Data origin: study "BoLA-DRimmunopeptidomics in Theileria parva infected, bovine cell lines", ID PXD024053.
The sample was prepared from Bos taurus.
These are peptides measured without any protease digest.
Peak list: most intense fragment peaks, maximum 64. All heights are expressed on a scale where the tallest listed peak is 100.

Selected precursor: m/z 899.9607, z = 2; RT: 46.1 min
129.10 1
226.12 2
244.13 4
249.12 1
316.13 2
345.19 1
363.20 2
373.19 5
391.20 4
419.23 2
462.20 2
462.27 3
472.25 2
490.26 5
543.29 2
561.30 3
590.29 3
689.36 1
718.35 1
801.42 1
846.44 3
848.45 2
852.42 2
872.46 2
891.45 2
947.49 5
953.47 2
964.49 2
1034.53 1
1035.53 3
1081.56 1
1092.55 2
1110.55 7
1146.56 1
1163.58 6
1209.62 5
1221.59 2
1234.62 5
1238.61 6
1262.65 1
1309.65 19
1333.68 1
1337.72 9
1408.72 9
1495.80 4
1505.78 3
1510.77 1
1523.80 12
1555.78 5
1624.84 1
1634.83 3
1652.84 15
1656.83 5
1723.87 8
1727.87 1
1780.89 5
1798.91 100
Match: AATFVAQYTKQKWEAG, confident
Molecular formula: C83H123N21O24 | Error: +1.0 ppm | Matched intensity: 89% | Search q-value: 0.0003 | Protein match: Uncharacterized protein (LOC512672, F1MGC3) | Species: Bos taurus | Neutral mass: 1797.907 Da | Order not fixed by the main ion series: none
Fragment matches:
462.20 → y4
590.29 → y5
718.35 → y6
846.44 → y7
947.49 → y8
1110.55 → y9
1238.61 → y10
1309.65 → y11
1408.72 → y12
1555.78 → y13
1656.83 → y14
1727.87 → y15
244.13 → b3
391.20 → b4
490.26 → b5
561.30 → b6
689.36 → b7
852.42 → b8
953.47 → b9
1081.56 → b10
1209.62 → b11
1337.72 → b12
1523.80 → b13
1652.84 → b14
1723.87 → b15
1092.55 → y9-18
1221.59 → y10-17
226.12 → b3-18
373.19 → b4-18
472.25 → b5-18
543.29 → b6-18
1505.78 → b13-18
1634.83 → b14-18
363.20 → a4
462.27 → a5
1495.80 → a13
1624.84 → a14
891.45 → parent-17(2+)
1798.91 → parent
249.12 → int. TF
316.13 → int. WE
419.23 → int. ATFV